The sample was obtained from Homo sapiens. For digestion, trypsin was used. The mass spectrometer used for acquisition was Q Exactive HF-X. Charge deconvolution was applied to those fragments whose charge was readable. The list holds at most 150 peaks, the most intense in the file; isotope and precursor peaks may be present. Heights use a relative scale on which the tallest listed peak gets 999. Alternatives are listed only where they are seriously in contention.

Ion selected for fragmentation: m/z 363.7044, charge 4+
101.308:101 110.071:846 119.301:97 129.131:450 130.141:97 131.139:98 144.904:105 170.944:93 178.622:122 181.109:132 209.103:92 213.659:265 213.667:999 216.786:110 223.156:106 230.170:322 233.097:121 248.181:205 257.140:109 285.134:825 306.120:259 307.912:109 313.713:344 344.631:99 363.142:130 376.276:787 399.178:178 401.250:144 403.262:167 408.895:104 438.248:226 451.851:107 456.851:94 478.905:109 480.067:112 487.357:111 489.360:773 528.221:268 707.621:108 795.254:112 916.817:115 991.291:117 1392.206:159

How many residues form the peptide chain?
Residue count: 10.

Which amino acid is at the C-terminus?
K (lysine).

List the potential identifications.
* FHNELNAHIK[TMT6plex] (almost certain, 99%)

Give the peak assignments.
376.276 is y(1), 489.360 is y(2), 313.713 is y(3)^2, 285.134 is b(2), 399.178 is b(3), 528.221 is b(4), 257.140 is a(2), 181.109 is int. AH-CO, 209.103 is int. AH, 110.071 is Imm-H, 230.170 is intact tag, 129.131 is reporter ion, 130.141 is reporter ion, 131.139 is reporter ion